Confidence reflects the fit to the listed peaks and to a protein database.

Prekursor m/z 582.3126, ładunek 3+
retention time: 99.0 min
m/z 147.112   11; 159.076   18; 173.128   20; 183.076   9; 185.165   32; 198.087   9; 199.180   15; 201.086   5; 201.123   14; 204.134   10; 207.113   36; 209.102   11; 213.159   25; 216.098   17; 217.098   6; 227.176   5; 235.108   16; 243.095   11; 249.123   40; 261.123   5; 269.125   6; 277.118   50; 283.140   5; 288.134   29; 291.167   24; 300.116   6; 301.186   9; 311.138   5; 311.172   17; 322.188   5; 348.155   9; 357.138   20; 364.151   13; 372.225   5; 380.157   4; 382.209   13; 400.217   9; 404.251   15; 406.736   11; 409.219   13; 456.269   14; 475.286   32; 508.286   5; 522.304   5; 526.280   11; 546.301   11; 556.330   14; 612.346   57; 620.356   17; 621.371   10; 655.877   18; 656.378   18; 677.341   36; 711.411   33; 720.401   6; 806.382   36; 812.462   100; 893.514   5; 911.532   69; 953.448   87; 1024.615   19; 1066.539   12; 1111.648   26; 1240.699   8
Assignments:
147.112 → y1+ +K
204.134 → y2+ +G
291.167 → y3+ +S
404.251 → y4+ +L
475.286 → y5+ +A
612.346 → y6+ +H
711.411 → y7+ +V
812.462 → y8+ +T
406.736 → y8++
911.532 → y9+ +V
456.269 → y9++
1024.615 → y10+ +L
1111.648 → y11+ +S
556.330 → y11++
620.356 → y13++ +GA
655.877 → y14++ +A
720.401 → y15++ +E
159.076 → b2+ +AS
893.514 → y9-H2O+
288.134 → b3-H2O+
173.128 → int. SL-CO
183.076 → int. EA-H2O
198.087 → int. GAS-H2O
201.086 → int. EA
201.123 → int. SL
207.113 → int. SF-CO
209.102 → int. HA
216.098 → int. GAS
217.098 → int. SF-H2O
235.108 → int. SF
249.123 → int. FE-CO
277.118 → int. FE
322.188 → int. HAL
348.155 → int. FEA
364.151 → int. SFE
409.219 → int. TVHA
656.378 → y14++ M+1
Proposed sequence: ASFEAGASLVTVHALSGK [confident, 99%]
PTMs: none
Formula: C77H125N21O25
Error: +0.2 ppm
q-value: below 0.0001
Source protein: Orotidine 5'-phosphate decarboxylase (B9G79_04295, A0A1Z3N5V6)
Species: Bdellovibrio bacteriovorus
Measured neutral mass: 1743.916 Da
Residues whose order the peaks leave open: A1-S2, G6-A7
Probably mixed in: VLFEMNGVTR, charge 2, m/z 583.31; its peaks: b2+ 213.159, y5+ 546.301, y6+ 677.341, y7+ 806.382, y8+ 953.448, y9+ 1066.539

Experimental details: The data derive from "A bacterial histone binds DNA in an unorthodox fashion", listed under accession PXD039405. Sample conditions: organism: Bdellovibrio bacteriovorus; material: cells; extract: whole cell extract; method: Q Exactive, HCD, 120 min gradient. The digest was prepared with trypsin. Spectra were acquired by HCD fragmentation.